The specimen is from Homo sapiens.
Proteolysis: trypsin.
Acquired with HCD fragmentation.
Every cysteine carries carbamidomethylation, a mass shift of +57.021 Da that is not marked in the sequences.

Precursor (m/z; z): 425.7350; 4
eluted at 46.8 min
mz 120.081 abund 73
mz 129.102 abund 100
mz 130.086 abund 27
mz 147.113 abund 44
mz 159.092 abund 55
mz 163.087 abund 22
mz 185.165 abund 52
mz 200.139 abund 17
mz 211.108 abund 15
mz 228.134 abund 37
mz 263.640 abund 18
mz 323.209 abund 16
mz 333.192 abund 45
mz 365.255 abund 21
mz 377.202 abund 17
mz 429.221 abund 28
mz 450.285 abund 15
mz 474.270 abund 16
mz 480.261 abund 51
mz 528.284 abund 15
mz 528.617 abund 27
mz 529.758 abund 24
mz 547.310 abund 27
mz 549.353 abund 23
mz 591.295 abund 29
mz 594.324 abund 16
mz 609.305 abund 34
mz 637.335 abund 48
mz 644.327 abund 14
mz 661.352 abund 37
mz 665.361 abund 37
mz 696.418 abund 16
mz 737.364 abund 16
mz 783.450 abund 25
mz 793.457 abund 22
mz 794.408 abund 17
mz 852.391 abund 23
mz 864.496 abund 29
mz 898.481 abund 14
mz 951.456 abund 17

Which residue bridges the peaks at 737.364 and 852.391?
Here the gap is 115.027, a match for aspartate (D) with its residue mass of 115.027.

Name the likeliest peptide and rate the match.
VQAKPPKVDGAEFWK
ID confidence: confident

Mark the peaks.
129.102 [y1-H2O] | 120.081 [immonium F] | 159.092 [immonium W] | 480.261 [y3] | 637.335 [y11++] | 333.192 [y2] | 147.113 [y1] | 228.134 [b2] | 609.305 [y4] | 591.295 [y4-H2O] | 130.086 [y1-NH3] | 852.391 [y7] | 951.456 [y8] | 200.139 [a2] | 323.209 [internal KPP] | 594.324 [internal PPKVDG] | 737.364 [y6] | 211.108 [b2-NH3]

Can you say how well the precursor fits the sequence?
The theoretical value, m/z 425.7346, yields a relative error of +0.9 ppm.